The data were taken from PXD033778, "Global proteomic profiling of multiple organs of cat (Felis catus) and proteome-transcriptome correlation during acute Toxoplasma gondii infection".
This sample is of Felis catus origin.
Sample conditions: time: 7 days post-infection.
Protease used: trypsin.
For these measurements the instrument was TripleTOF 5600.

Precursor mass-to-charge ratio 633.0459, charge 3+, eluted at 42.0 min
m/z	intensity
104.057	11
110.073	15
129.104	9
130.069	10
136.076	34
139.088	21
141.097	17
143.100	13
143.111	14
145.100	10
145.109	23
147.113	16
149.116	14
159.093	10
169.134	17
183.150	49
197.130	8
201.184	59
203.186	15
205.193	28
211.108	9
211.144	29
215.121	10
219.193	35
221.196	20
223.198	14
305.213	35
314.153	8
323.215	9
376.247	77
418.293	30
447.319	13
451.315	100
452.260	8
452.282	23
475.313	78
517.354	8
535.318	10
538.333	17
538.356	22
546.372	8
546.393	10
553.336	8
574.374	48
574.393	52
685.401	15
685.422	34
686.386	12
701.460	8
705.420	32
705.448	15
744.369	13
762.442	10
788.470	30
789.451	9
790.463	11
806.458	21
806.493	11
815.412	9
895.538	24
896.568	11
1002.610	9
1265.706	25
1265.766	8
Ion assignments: tag ion = 305.213; b1 = 376.247; a2 = 447.319; y1 = 451.315; b2 = 475.313; y2 = 538.356; a3 = 546.393; b3 = 574.393; y3 = 685.422; b4 = 705.420; b5-18 = 788.470; b5 = 806.458; y5 = 895.538; b7 = 1002.610
Leading candidate: (+304.21)-AVVMTPVPLFSK(+304.21)
ID confidence: secure
PTMs: an iTRAQ 8-plex tag on the N-terminus and an iTRAQ 8-plex tag on K12
Precursor mass error: -11.0 ppm
Share of listed intensity explained: 39%
Source protein: Cyclin G associated kinase (GAK, A0ABI7VUM1)
Neutral mass: 1896.116 Da